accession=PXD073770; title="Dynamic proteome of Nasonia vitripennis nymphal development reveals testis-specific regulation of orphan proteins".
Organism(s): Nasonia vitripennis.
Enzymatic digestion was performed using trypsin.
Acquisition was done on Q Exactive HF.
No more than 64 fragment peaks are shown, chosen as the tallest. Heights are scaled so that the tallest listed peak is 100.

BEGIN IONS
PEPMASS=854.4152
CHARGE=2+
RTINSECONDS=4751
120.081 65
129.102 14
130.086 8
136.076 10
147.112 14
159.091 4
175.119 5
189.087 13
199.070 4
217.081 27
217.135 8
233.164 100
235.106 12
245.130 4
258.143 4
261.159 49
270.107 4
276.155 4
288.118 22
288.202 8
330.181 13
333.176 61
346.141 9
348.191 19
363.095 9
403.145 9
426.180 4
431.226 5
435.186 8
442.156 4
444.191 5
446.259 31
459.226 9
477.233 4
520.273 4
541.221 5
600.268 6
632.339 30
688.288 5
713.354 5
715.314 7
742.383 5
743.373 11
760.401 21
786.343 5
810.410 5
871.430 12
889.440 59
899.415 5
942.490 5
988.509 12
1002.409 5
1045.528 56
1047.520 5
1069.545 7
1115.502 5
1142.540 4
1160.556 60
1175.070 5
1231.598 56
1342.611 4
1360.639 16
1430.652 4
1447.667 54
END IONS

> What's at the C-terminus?
K, lysine.

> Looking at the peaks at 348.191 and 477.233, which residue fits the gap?
The gap amounts to 129.042; the matching residue is glutamate (E) at residue mass 129.043.

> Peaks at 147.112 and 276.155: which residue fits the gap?
Gap: 129.043 | Match: glutamate (E) | Residue mass: 129.043

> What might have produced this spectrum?
LFSEADGVEQWIGEK - high

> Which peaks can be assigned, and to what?
120.08,imm(F)
129.10,y1-H2O
130.09,y1-NH3
147.11,y1
159.09,imm(W)
189.09,int SE-CO
199.07,int SE-H2O
217.08,int SE
233.16,a2
235.11,int FS
258.14,y2-H2O
261.16,b2
270.11,int SEA-H2O
276.16,y2
288.12,int SEA
330.18,b3-H2O
333.18,y3
348.19,b3
403.15,int SEAD
435.19,int FSEA
446.26,y4
459.23,b4-H2O
477.23,b4
632.34,y5
742.38,y6-H2O
743.37,y6-NH3
760.40,y6
871.43,y7-H2O
889.44,y7
988.51,y8
1045.53,y9
1142.54,y10-H2O
1160.56,y10
1231.60,y11
1360.64,y12
1430.65,y13-NH3
1447.67,y13

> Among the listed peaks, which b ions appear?
b2, b3 and b4.